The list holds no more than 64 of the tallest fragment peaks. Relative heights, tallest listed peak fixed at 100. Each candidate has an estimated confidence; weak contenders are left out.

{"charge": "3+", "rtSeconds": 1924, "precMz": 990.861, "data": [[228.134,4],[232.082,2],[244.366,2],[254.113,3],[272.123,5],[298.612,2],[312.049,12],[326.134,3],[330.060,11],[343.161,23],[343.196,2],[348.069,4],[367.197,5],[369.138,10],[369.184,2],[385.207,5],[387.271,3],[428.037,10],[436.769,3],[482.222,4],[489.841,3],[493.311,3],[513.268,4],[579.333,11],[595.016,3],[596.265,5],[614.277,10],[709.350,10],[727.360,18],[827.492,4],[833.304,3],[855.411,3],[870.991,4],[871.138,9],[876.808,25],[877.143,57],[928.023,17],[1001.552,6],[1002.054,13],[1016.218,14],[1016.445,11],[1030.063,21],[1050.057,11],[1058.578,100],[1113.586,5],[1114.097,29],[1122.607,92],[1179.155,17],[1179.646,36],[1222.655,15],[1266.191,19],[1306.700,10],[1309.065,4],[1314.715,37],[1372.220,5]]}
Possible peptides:
#1 LNDPSSIQGGFNSGNLLVGDISRIEVLR	99%
Formula: C128H212N38O43
Calculated monoisotopic mass: 2969.5570 Da
Bonds covered: 16 of 27
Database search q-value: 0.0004
From protein: Vitamin B12 receptor (CCNA_01826, A0A0H3C7I0)
Species: Caulobacter vibrioides
Observed mass: 2969.561 Da
Order not shown by the fragments: L1-N2, G14-V18, G19-D20, S22-E25, V26-R28
Peak labels:
m/z 1058.58: y20 2+
m/z 1122.61: y21 2+
m/z 877.14: y25 3+ iso1
m/z 1314.72: y25 2+
m/z 1179.65: y22 2+ iso1
m/z 1114.10: y21-NH3 2+
m/z 876.81: y25 3+
m/z 343.16: b3
m/z 1030.06: y19 2+
m/z 1266.19: y24 2+
m/z 727.36: b7
m/z 928.02: y17 2+
m/z 1179.16: y22 2+
m/z 1222.66: y23 2+
m/z 1002.05: y18 2+ iso1
m/z 1050.06: y20-NH3 2+
m/z 579.33: y10 2+
m/z 614.28: b6
m/z 709.35: b7-H2O
m/z 1001.55: y18 2+
m/z 385.21: int. PSSI
m/z 1372.22: y26 2+
m/z 596.27: b6-H2O
m/z 272.12: int. PSS
m/z 870.99: y16 2+
m/z 228.13: b2
m/z 513.27: int. PSSIQ
m/z 827.49: y15 2+
m/z 493.31: y8 2+
m/z 436.77: y7 2+
m/z 855.41: b8
m/z 387.27: y3
m/z 254.11: int. PSS-H2O
m/z 326.13: b3-NH3

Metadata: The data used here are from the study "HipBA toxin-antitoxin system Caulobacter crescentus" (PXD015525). Species of origin: Caulobacter vibrioides NA1000. The study examines three hipBA toxin-antitoxin modules in Caulobacter crescentus and their role in antibiotic persistence and phosphorylation of aminoacyl-tRNA synthetases. These runs are an initial phosphoproteome of unstressed wild-type NA1000 in exponential growth, analysed as strong cation exchange fractions enriched for phosphopeptides. Sample conditions: strain: NA1000; material: cells; genotype: wild type; time: exponential phase; medium: PYE; extract: SCX fraction, IMAC phosphopeptide enrichment. Digested with trypsin. Note that the data were acquired on Q Exactive with HCD fragmentation.